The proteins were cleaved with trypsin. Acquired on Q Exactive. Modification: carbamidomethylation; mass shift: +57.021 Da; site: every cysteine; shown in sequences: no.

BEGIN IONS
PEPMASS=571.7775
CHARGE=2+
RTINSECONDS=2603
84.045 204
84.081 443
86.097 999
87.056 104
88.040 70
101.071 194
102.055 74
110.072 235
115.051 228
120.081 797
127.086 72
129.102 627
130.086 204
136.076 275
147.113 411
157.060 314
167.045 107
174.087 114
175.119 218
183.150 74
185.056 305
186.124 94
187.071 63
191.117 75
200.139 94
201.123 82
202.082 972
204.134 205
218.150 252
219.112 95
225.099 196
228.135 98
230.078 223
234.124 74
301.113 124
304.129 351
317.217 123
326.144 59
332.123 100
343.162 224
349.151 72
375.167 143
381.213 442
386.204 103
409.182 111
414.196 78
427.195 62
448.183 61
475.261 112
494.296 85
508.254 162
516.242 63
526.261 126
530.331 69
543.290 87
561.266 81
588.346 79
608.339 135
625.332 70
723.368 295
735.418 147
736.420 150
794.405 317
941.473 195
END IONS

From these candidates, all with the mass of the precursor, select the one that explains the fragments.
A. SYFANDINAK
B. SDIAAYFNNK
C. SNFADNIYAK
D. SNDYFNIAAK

C: SNFADNIYAK.

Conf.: 99%
Ion assignments:
immonium L/I: 86.097
b2: 202.082
immonium F: 120.081
y1-H2O: 129.102
immonium K-NH3: 84.081
y3: 381.213
y1: 147.113
y7: 794.405
b2-NH3: 185.056
y6: 723.368
immonium Y: 136.076
y2: 218.150
internal DNI: 343.162
internal DN: 230.078
y1-NH3: 130.086
y8: 941.473
y5: 608.339
internal ADN: 301.113
a2: 174.087
immonium N: 87.056
b3-NH3: 332.123
internal NI: 228.135
internal FA: 219.112
y2-H2O: 200.139
y4: 494.296
y2-NH3: 201.123
internal ADNI: 414.196
internal FA-CO: 191.117
b3: 349.151
immonium D: 88.040
internal AD: 187.071
internal NFAD: 448.183
Apparently also in the isolation window: SHTTVVADSGDINVIGK [z=3] - y2 204.134, b2 225.099, y3 317.217, b3 326.144, b4 427.195, b5 526.261, y5 530.331, b6 625.332